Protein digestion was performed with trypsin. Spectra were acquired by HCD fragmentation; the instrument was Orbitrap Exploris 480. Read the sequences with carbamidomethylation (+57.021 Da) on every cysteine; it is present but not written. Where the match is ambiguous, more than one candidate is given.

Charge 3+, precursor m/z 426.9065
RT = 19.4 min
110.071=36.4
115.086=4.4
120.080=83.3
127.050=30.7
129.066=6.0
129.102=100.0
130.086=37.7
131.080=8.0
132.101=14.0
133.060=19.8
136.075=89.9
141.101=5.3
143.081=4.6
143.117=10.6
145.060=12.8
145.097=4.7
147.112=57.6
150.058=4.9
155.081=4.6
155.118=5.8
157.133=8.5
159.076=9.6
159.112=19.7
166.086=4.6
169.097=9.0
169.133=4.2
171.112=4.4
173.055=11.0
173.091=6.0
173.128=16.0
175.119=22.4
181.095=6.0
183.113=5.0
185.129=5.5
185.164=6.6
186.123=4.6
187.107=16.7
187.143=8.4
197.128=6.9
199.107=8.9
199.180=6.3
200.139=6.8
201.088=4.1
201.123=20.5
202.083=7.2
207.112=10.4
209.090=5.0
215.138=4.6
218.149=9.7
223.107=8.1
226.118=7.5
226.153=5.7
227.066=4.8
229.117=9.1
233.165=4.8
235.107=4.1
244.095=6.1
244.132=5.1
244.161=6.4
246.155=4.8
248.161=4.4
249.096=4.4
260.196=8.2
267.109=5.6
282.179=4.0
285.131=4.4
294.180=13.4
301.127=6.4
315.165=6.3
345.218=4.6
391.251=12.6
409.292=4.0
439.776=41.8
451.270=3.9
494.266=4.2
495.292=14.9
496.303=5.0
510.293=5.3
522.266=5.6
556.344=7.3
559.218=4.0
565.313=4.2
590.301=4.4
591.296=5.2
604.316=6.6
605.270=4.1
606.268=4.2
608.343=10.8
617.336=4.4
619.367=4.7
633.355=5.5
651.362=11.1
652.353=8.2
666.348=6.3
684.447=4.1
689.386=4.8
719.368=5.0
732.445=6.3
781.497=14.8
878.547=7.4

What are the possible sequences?
GDVEPPKGAPALK
Conf.: near certain

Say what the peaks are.
129.102 [y1-H2O] | 130.086 [y1-NH3] | 145.060 [a2] | 147.112 [y1] | 173.055 [b2] | 226.118 [GAP internal] | 244.132 [a3] | 260.196 [y2] | 282.179 [PAL internal] | 391.251 [y8++] | 439.776 [y9++] | 495.292 [y10-H2O++] | 556.344 [y6] | 684.447 [y7] | 781.497 [y8] | 878.547 [y9]

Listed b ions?
b2.

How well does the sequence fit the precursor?
Taking 426.9066 as the calculated m/z, the error equals -0.2 ppm.

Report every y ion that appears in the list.
y1, y2, y6, y7, y8 and y9.